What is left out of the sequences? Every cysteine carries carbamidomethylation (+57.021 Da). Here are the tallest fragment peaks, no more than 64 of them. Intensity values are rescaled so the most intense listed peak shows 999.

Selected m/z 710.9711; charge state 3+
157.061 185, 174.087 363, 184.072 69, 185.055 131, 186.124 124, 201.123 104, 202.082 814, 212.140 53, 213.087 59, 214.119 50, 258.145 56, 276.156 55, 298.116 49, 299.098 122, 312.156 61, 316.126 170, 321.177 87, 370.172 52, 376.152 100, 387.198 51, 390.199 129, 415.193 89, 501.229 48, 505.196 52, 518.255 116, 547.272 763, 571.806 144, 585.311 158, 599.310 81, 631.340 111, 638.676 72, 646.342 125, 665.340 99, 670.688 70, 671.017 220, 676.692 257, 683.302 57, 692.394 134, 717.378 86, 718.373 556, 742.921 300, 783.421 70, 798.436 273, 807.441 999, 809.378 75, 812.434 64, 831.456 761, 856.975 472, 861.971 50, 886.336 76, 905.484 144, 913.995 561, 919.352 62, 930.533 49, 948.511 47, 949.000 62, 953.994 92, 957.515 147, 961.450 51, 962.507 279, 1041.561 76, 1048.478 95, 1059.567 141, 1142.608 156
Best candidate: M[Oxidation]DIETNDTFSDEAVPESSK - very likely, 90%
Formula: C87H135N21O39S
Precursor error: -1.5 ppm
Share of listed intensity explained: 13%
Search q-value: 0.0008
Taxon: Homo sapiens
Order not fixed by the main ion series: M1-I3, T5-F9, D11-E12, P15-E16, S17-K19
Peak identities: 312.156 b3-CH4SO; 321.177 y3; 376.152 b3; 505.196 b4; 547.272 y5; 646.342 y6; 717.378 y7; 961.450 y9; 1048.478 y10

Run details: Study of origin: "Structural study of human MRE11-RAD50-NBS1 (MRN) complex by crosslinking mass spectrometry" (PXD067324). The analysed material came from Homo sapiens. Sample conditions: material: purified recombinant MRN complex with ATM and DNA; strain: Expi293F (expression host); treatment: BS3 crosslinking with 80 bp dsDNA, ATP and ATM; extract: in-gel trypsin digest. Proteins were digested with trypsin. Which instrument? Orbitrap Exploris 480. Note that fragments of known charge are reported as if singly charged.